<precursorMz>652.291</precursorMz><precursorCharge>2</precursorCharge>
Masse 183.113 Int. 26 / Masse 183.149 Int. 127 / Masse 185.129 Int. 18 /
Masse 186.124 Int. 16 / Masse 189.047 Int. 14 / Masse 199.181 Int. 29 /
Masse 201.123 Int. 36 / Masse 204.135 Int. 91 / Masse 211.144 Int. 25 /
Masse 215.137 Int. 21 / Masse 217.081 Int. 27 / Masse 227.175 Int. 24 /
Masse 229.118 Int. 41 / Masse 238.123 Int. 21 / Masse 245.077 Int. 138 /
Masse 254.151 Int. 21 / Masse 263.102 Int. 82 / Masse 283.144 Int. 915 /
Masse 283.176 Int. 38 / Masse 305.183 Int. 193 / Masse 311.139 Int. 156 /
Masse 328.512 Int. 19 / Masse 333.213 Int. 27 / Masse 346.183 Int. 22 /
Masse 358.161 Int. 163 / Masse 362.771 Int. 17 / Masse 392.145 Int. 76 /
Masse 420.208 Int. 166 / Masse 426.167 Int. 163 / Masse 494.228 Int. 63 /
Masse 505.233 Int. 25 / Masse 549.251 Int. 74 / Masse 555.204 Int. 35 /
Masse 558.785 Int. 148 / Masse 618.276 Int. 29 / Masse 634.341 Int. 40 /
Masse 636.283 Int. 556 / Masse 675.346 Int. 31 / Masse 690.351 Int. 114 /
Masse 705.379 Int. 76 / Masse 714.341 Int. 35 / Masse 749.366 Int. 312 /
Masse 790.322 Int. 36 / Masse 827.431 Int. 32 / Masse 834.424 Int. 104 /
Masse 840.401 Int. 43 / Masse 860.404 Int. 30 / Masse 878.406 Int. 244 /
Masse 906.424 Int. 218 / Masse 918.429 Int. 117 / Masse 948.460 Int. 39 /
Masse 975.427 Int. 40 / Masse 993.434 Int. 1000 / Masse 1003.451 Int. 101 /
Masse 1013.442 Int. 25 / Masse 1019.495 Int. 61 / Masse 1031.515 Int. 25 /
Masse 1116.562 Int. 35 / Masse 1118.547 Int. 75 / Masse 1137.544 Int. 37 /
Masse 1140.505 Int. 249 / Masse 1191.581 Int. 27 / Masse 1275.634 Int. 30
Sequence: YFDEISQ[Deamidated]DTGK
Confidence: 0.99
Alternatives: none
Mods: deamidation on Q7; Molecular formula: C57H82N12O23; Calculated mass: 1302.5616 Da; Intensity explained: 71%; Protein match: Eukaryotic peptide chain release factor subunit 1 (ETF1, P62495); Residues: 290-300; Organism: Homo sapiens; Neutral mass: 1302.567 Da; Residues whose order the peaks leave open: G10-K11
Explained peaks: 183.113: int. IS-H2O, 186.124: y_2-H2O+, 201.123: int. IS, 204.135: y_2+, 217.081: int. SQ[Deamidated], 245.077: int. DE, 263.102: int. FD, 283.144: a_2+, 305.183: y_3+, 311.139: b_2+, 358.161: int. DEI, 392.145: int. FDE, 420.208: y_4+, 426.167: b_3+, 549.251: y_5+, 555.204: b_4+, 618.276: y_6-H2O+, 636.283: y_6+, 749.366: y_7+, 860.404: y_8-H2O+, 878.406: y_8+, 975.427: y_9-H2O+, 993.434: y_9+, 1140.505: y_10+
Probable co-eluting peptide: SVPLSEPVTMDK (2+), giving 494.228: y_4+, 690.351: y_6+, 906.424: y_8+, 1116.562: y_10+

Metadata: Origin (species): Homo sapiens. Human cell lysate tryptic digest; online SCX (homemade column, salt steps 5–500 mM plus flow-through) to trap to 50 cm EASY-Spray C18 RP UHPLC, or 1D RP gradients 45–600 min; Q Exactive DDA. The protease used was trypsin. Which fragmentation method? HCD.